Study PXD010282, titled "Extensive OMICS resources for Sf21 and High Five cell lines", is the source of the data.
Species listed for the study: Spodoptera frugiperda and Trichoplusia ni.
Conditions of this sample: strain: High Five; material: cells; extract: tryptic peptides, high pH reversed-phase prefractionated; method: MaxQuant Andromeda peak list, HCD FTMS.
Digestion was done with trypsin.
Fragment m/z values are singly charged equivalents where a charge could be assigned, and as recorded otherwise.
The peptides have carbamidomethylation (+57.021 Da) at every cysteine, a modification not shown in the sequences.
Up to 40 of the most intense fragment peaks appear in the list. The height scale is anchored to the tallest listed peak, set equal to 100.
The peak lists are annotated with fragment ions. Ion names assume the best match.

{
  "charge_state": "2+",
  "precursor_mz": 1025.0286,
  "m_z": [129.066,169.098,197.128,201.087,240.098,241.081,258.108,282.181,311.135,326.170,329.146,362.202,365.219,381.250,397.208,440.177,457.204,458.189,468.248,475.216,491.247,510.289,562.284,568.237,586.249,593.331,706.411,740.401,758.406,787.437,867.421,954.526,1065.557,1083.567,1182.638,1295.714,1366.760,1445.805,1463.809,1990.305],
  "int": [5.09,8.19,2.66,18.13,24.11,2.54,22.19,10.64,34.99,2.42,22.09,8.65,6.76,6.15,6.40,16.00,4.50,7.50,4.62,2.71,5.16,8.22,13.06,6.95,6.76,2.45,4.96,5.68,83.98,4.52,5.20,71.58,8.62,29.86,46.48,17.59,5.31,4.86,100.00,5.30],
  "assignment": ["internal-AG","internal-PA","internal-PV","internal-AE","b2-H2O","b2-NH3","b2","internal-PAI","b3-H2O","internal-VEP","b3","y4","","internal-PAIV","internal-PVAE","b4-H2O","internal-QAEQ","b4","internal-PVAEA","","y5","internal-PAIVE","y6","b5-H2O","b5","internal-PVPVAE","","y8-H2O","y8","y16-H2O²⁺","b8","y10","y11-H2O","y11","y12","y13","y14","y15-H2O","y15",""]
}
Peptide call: EQAEQPAIVEPVPVAEAGSK
Estimated probability: 0.99
Not ruled out: -
PTMs: none
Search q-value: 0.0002
Taxon: Trichoplusia ni